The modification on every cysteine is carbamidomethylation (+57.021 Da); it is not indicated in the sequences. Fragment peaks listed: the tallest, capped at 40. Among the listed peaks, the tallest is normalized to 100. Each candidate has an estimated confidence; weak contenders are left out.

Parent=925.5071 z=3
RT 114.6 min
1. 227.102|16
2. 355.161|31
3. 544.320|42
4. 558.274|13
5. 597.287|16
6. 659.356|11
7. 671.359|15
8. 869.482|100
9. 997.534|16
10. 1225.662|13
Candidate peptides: {"LLTDVELPVTPEQLEVQPIDAQAVR at M+1": "90%"}
Elemental formula: C123H205N31O41
Backbone bonds with an ion: 6 of 24
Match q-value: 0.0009
Neutral mass: 2773.499 Da (M+1 peak)
Assignments:
544.320	y5
659.356	y6 +D
869.482	y8 +PI
997.534	y9 +Q
1225.662	y11 +EV
671.359	b6
227.102	internal-PE
355.161	internal-PEQ
597.287	internal-PEQLE

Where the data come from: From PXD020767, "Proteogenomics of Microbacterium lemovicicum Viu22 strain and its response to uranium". Sample source (organism): Microbacterium sp. LEw-1055. Proteins were digested with trypsin. Mass spectrometer: Q Exactive HF.